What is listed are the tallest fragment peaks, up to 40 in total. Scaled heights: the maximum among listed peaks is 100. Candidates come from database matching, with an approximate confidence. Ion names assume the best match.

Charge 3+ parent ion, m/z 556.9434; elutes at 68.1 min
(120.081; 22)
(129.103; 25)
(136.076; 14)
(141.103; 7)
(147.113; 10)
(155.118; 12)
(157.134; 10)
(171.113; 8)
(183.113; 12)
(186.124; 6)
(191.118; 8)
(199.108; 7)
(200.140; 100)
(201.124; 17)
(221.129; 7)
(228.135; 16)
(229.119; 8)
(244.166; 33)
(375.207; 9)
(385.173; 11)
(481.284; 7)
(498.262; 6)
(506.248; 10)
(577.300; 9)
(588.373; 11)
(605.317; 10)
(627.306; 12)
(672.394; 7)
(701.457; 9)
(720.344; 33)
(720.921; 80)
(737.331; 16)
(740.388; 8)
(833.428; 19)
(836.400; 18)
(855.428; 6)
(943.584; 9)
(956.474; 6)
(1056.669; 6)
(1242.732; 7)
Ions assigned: 129.103 [y_1-H2O] | 136.076 [immonium Y] | 147.113 [y_1] | 186.124 [b_2] | 244.166 [y_2] | 375.207 [y_3] | 506.248 [y_4] | 577.300 [b_5] | 605.317 [y_5] | 720.344 [y_6] | 737.331 [b_6] | 833.428 [y_7] | 836.400 [b_7]
Putative peptide: GKYDLC[+57.0215]VLDVMMPK (0.99)
Molecular formula: C73H121N17O21S3
Explained intensity: 33%
Backbone bonds with an ion: 10 of 13
Observed mass: 1667.808 Da
Another precursor seems to contribute: NIPTGEIEIIAEKLK [z=3] - 228.135 [b_2] | 588.373 [y_5] | 701.457 [y_6] | 943.584 [y_8] | 1056.669 [y_9] | 1242.732 [y_11]

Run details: Cleavage enzyme: trypsin. Measured on Orbitrap Fusion Lumos (HCD).